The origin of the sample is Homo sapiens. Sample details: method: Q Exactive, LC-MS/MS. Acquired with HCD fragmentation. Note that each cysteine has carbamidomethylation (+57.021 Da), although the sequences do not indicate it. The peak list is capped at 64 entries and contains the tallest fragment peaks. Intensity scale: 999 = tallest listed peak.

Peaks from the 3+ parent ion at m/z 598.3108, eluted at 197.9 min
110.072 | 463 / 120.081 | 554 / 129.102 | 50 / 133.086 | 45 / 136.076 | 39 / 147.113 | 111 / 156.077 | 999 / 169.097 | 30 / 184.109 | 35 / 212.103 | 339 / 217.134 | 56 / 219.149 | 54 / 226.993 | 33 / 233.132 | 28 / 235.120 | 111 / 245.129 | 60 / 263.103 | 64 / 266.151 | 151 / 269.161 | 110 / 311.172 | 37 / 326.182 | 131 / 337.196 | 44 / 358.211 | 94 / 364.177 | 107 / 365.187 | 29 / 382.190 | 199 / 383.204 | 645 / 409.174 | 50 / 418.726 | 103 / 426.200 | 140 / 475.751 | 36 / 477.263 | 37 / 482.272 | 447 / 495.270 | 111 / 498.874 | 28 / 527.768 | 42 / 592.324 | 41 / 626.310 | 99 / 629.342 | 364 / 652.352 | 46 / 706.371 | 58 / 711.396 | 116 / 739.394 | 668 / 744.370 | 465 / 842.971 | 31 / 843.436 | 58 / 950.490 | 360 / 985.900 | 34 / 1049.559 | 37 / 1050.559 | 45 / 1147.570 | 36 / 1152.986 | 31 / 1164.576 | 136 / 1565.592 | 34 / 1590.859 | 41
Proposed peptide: FPHPFLPNVDFVGGLH
Posterior probability: 99%
Lower-ranked matches: none close
Explained intensity: 89%
Bond coverage: 13 of 15
Residues the ladder does not order: F1-P2, P4-F5
Labelled peaks:
110.072 | 463 (imm(H)) / 120.081 | 554 (imm(F)) / 129.102 | 50 (?) / 133.086 | 45 (?) / 136.076 | 39 (?) / 147.113 | 111 (?) / 156.077 | 999 (y1) / 169.097 | 30 (?) / 184.109 | 35 (internal-PN-CO) / 212.103 | 339 (internal-PN) / 217.134 | 56 (a2) / 219.149 | 54 (?) / 226.993 | 33 (?) / 233.132 | 28 (?) / 235.120 | 111 (internal-PH) / 245.129 | 60 (b2) / 263.103 | 64 (internal-DF) / 266.151 | 151 (?) / 269.161 | 110 (y2) / 311.172 | 37 (internal-PNV) / 326.182 | 131 (y3) / 337.196 | 44 (?) / 358.211 | 94 (internal-PFL) / 364.177 | 107 (b3-H2O) / 365.187 | 29 (?) / 382.190 | 199 (b3) / 383.204 | 645 (y4) / 409.174 | 50 (?) / 418.726 | 103 (b7++) / 426.200 | 140 (internal-PNVD) / 475.751 | 36 (b8++) / 477.263 | 37 (?) / 482.272 | 447 (y5) / 495.270 | 111 (internal-HPFL) / 498.874 | 28 (?) / 527.768 | 42 (y10++) / 592.324 | 41 (internal-PHPFL) / 626.310 | 99 (b5) / 629.342 | 364 (y6) / 652.352 | 46 (?) / 706.371 | 58 (y13++) / 711.396 | 116 (a6) / 739.394 | 668 (b6) / 744.370 | 465 (y7) / 842.971 | 31 (?) / 843.436 | 58 (y8) / 950.490 | 360 (b8) / 985.900 | 34 (?) / 1049.559 | 37 (b9) / 1050.559 | 45 (b9 isotope) / 1147.570 | 36 (b10-NH3) / 1152.986 | 31 (?) / 1164.576 | 136 (b10) / 1565.592 | 34 (?) / 1590.859 | 41 (?)